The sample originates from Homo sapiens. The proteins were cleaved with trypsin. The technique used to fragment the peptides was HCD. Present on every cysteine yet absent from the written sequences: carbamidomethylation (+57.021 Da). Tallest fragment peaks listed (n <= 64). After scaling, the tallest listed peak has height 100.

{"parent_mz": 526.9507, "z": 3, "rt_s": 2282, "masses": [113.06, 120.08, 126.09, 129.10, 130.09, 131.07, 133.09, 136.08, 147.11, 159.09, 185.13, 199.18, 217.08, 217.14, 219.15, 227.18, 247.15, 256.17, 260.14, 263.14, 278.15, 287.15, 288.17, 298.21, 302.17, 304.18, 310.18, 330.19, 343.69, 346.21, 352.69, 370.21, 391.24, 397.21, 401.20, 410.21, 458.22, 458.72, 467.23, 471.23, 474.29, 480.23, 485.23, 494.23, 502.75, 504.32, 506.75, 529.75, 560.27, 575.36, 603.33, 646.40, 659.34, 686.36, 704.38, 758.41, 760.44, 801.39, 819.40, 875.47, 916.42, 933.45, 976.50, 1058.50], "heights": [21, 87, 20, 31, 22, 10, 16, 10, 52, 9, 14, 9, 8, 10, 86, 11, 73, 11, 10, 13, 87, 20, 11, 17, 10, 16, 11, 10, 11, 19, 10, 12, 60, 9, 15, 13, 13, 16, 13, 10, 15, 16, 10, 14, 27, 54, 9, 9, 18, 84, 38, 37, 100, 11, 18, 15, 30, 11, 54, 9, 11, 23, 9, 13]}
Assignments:
- y1, 147.11
- y2, 278.15
- y3, 391.24
- y4, 504.32
- y5, 575.36
- y6, 646.40
- y7, 760.44
- y8, 875.47
- b3, 474.29
- b4, 603.33
- b4(2+), 302.17
- b5, 704.38
- b5(2+), 352.69
- b6, 819.40
- b6(2+), 410.21
- b7, 933.45
- b7(2+), 467.23
- b8(2+), 502.75
- y1-18, 129.10
- y1-17, 130.09
- y2-18, 260.14
- b5-18, 686.36
- b5-18(2+), 343.69
- b6-18, 801.39
- b6-18(2+), 401.20
- b7-17, 916.42
- b7-18(2+), 458.22
- b7-17(2+), 458.72
- b8-17(2+), 494.23
- b9-17, 1058.50
- b9-17(2+), 529.75
- int AI, 185.13
- int II-28, 199.18
- int TD, 217.08
- int II, 227.18
- int AAI, 256.17
- int AII, 298.21
- int NAAI, 370.21
- imm. F, 120.08
Candidate peptides:
#1 [Acetyl]-FRKETDNAAIIMK | 0.95
#2 FRK[Acetyl]ETDNAAIIMK | 0.05
Modified residues: acetylation on the N-terminus | Elemental formula: C69H115N19O21S | Mass error: +4.2 ppm | Source protein: Glia maturation factor gamma (GMFG, O60234) | Residues: 23-35 | Taxon: Homo sapiens | Measured neutral mass: 1577.830 Da | Residues the ladder does not order: F1-K3